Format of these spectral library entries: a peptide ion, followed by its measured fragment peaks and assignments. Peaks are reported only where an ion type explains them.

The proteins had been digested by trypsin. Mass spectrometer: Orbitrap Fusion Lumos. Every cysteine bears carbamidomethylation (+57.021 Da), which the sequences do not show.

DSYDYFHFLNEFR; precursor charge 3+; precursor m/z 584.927
```text
158.09   55 (y1-NH3)
175.07   625 (a2)
175.12   212 (y1)
203.07   173 (b2)
223.11   182 (int. SY-CO)
233.09   84 (int. SY-H2O)
251.10   224 (int. SY)
257.14   114 (int. FH-CO)
279.10   257 (int. YD)
285.13   210 (int. FH)
322.19   329 (y2)
348.12   72 (b3-H2O)
432.20   63 (int. FHF)
442.16   93 (int. YDY)
448.20   51 (int. YFH)
451.23   46 (y3)
481.75   529 (y7(2+))
555.28   148 (y8(2+))
563.22   122 (int. DYFH)
565.27   276 (y4)
636.81   136 (y9(2+))
678.36   457 (y5)
694.32   398 (y10(2+))
775.86   161 (y11(2+))
808.40   64 (y6-NH3)
825.42   1000 (y6)
962.48   642 (y7)
1109.55   178 (y8)
```
How sure: almost certain, 99%

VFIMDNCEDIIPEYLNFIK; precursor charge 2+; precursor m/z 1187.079
```text
217.14   58 (int. IM-CO)
219.15   313 (a2)
227.10   158 (int. PE)
228.13   47 (int. LN)
233.16   73 (int. FI-CO)
234.12   35 (int. NF-CO)
245.13   32 (int. IM)
247.14   569 (b2)
260.19   52 (y2)
261.16   50 (int. FI)
262.12   55 (int. NF)
275.08   35 (int. NC)
360.16   69 (int. IMD)
360.23   171 (b3)
361.12   57 (int. MDN)
375.20   85 (int. LNF)
390.11   36 (int. DNC)
390.17   246 (int. PEY)
405.11   100 (int. CED)
407.26   80 (y3)
503.25   124 (int. IPEY)
504.27   35 (y4-NH3)
507.23   44 (int. FIMD)
519.15   94 (int. DNCE)
521.31   166 (y4)
538.26   41 (int. YLNF)
617.29   130 (int. PEYLN)
634.39   146 (y5)
703.31   36 (b6-NH3)
720.34   63 (b6)
764.36   228 (int. PEYLNF)
797.45   166 (y6)
926.50   34 (y7)
1005.54   29 (y8-H2O)
1006.52   79 (y8-NH3)
1023.55   1000 (y8)
1124.45   67 (b9)
1136.63   223 (y9)
1249.73   36 (y10)
1364.74   80 (y11)
```
How sure: almost certain, 99%

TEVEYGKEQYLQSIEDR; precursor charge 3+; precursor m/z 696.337
```text
175.12   477 (y1)
186.12   233 (int. GK)
201.12   391 (int. SI)
203.10   791 (a2)
216.10   119 (int. QS)
229.12   248 (int. EV)
231.10   1000 (b2)
290.15   231 (y2)
330.17   176 (b3)
419.19   134 (y3)
532.27   166 (y4)
619.30   588 (y5)
729.35   262 (y6-H2O)
730.34   253 (y6-NH3)
733.36   151 (y12(2+))
747.36   678 (y6)
814.90   172 (y13(2+))
826.39   420 (b14-NH3(2+))
860.44   521 (y7)
870.41   159 (y14-H2O(2+))
928.95   218 (y15(2+))
1023.51   473 (y8)
1064.50   135 (b9)
1151.57   290 (y9)
1280.61   543 (y10)
```
How sure: almost certain, 99%

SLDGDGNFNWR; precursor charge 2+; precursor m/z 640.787
```text
120.08   104 (imm. F)
158.09   20 (y1-NH3)
159.09   17 (imm. W)
173.06   32 (int. DG)
173.13   1000 (a2)
175.12   146 (y1)
183.11   23 (b2-H2O)
201.12   242 (b2)
229.12   35 (int. LD)
288.08   29 (int. DGD)
298.14   21 (b3-H2O)
316.15   47 (b3)
344.17   17 (y2-NH3)
361.20   75 (y2)
458.22   26 (y3-NH3)
475.24   110 (y3)
622.31   113 (y4)
736.35   61 (y5)
776.35   41 (y6-NH3)
793.37   433 (y6)
908.40   103 (y7)
948.40   29 (y8-NH3)
965.42   432 (y8)
1062.44   74 (y9-H2O)
1063.42   62 (y9-NH3)
1080.45   721 (y9)
```
How sure: almost certain, 99%

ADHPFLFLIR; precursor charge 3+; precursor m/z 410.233
```text
112.09   20 (imm. R-NH3)
120.08   1000 (imm. F)
158.09   70 (y1-NH3)
175.12   379 (y1)
217.13   150 (int. PF-CO)
233.16   153 (int. FL-CO)
235.12   48 (int. HP)
245.13   111 (int. PF)
253.09   73 (int. DH)
261.16   66 (int. FL)
271.18   106 (y2-NH3)
288.20   302 (y2)
306.12   144 (b3-H2O)
324.13   379 (b3)
358.21   34 (int. PFL)
384.26   44 (y3-NH3)
401.29   561 (y3)
421.19   90 (b4)
540.25   152 (a5)
548.36   413 (y4)
550.24   42 (b5-H2O)
568.25   223 (b5)
661.43   41 (y5)
681.34   98 (b6)
905.57   51 (y7)
```
How sure: almost certain, 99%